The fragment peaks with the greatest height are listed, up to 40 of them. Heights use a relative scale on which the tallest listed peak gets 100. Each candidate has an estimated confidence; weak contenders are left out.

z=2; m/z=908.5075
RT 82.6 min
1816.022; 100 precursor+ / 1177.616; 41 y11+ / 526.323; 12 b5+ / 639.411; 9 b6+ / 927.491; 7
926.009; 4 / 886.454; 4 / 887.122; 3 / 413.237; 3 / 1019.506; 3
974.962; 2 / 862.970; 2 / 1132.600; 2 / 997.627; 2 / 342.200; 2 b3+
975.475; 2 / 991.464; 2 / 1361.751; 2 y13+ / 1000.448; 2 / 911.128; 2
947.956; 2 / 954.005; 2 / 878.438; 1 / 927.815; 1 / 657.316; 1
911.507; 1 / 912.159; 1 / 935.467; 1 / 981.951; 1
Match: IDLIAIPAALSDFTVEK
P(correct): 0.90
Modified residues: none
Chemical formula: C84H138N18O26
Calculated mass: 1815.0030 Da
Matched intensity: 76%
Bonds covered: 4 of 16
Observed mass: 1815.000 Da
Order not shown by the fragments: I1-L3, P7-K17

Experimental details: The sample was sourced from Cuniculiplasma divulgatum. The study asks how the acidophilic archaeon Cuniculiplasma divulgatum responds to a short cold shock. Triplicate exponential cultures grown at 37 °C were split; one half was placed at 0 °C for 3 h while the other half stayed at 37 °C, and intracellular proteomes were compared by label-free quantification. Recorded for this sample: strain: S5 (JCM 30642T); material: cells; medium: modified DSMZ medium 88. Digestion: trypsin.